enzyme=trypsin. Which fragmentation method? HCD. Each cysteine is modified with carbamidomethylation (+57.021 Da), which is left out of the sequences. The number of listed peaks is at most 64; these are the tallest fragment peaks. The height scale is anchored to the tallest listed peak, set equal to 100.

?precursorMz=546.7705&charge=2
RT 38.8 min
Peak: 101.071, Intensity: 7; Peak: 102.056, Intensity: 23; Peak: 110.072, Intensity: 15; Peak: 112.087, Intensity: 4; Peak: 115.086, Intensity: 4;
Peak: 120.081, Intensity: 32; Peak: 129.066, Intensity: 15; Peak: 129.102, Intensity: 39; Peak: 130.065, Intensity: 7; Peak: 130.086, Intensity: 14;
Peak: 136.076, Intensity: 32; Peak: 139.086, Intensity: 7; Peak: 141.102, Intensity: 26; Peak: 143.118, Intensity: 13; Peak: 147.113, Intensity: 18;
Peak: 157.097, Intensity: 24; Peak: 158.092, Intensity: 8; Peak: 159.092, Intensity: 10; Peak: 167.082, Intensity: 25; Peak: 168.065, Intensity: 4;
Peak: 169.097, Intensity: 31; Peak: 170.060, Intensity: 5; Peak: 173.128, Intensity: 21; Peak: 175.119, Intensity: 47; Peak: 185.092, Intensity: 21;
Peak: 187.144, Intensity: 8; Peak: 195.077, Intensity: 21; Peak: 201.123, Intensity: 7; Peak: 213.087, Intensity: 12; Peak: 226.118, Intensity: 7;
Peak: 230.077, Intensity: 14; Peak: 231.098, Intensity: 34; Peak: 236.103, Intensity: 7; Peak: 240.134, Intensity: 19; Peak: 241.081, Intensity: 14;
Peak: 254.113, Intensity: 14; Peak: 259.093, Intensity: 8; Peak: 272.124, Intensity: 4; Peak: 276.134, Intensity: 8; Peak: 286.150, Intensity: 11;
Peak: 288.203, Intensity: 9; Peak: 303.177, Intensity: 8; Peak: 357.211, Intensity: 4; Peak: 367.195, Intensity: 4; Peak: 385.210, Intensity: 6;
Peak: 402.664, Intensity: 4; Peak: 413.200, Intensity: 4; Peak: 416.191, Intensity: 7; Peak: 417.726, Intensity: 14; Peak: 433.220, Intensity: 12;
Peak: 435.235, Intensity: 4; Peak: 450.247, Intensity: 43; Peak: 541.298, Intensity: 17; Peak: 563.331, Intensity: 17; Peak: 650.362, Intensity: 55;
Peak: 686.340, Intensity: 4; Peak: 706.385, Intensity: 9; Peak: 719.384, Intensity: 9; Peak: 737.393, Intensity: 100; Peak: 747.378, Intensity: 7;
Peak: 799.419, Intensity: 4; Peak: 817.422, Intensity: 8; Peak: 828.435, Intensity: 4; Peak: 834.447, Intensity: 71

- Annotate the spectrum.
  101.071  imm(Q)
102.056  a1
112.087  imm(R-17)
120.081  imm(F)
157.097  internal-PS-28
158.092  y1-17
167.082  internal-PS-18
173.128  internal-SI-28
175.119  y1
185.092  internal-PS
201.123  internal-SI
231.098  a2
241.081  b2-18
254.113  internal-PSS-18
259.093  b2
272.124  internal-PSS
276.134  internal-FQ
286.150  y2-17
303.177  y2
385.210  internal-PSSI
417.726  y7(2+)
433.220  y3-17
450.247  y3
563.331  y4
650.362  y5
719.384  y6-18
737.393  y6
817.422  y7-17
834.447  y7

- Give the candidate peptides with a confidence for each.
  1) EEPSSIFQR: 99%